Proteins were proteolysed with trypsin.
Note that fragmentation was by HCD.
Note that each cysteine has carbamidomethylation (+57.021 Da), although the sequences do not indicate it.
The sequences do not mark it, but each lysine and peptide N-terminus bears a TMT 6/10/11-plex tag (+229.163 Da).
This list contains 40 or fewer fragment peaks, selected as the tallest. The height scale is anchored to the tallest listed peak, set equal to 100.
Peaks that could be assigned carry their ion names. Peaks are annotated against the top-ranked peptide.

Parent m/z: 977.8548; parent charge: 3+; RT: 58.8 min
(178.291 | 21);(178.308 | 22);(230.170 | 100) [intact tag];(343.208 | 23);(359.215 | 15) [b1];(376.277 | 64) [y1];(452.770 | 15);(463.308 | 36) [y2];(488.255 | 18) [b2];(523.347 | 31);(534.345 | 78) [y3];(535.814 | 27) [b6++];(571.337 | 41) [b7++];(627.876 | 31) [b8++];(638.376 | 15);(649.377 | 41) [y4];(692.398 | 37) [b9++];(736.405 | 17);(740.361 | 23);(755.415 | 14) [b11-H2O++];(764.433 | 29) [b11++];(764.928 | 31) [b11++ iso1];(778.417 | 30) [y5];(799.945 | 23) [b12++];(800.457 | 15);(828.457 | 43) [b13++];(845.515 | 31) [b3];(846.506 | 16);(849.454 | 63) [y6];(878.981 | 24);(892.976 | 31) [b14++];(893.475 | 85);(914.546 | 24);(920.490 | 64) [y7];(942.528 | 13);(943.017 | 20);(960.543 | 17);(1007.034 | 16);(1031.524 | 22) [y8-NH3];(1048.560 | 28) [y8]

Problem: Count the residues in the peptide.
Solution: The peptide is 23 residues long.

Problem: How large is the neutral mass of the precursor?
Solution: 2930.543 Da, the result of (m/z minus 1.00728) times 3.

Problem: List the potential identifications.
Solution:
1. EEKPGAALESGAGEVQAAEDASK | 99%